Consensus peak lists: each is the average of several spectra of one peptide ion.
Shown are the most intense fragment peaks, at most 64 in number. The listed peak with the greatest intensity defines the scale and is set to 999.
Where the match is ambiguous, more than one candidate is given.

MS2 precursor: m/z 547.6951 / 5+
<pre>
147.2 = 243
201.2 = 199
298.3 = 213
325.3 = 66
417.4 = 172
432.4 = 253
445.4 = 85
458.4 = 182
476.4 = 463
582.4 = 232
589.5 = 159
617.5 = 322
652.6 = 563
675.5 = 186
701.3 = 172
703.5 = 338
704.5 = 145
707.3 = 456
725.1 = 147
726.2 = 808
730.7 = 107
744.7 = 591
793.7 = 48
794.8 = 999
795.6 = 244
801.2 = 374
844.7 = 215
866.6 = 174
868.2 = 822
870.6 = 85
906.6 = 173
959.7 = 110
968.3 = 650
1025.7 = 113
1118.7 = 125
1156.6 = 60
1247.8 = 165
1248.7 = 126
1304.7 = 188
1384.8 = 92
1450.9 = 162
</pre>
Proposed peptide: RAQFLSPSLFHFYDRPLNIVEGK (99%)
PTMs: none | Share of listed intensity explained: 61% | Bond coverage: 13 of 22 | Order not fixed by the main ion series: R1-Q3, S8-L9, Y13-D14, R15-I19, V20-E21
Assigned peaks: y1 (147.2), y4 (432.4), y11^2+ (652.6), a6 (675.5), b6 (703.5), b6 isotope (704.5), y18^3+ (707.3), y12^2+ (726.2), y19^3+ (744.7), y20^3+ (793.7), y13^2+ (794.8), b21^3+ (844.7), y14^2+ (868.2), b8-NH3 (870.6), y16^2+ (968.3), y9 (1025.7), y12 (1450.9)

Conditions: Source species: Zea mays. MS/MS fragmentation: HCD. Fragments were measured at unit resolution, so match them within 0.5 m/z.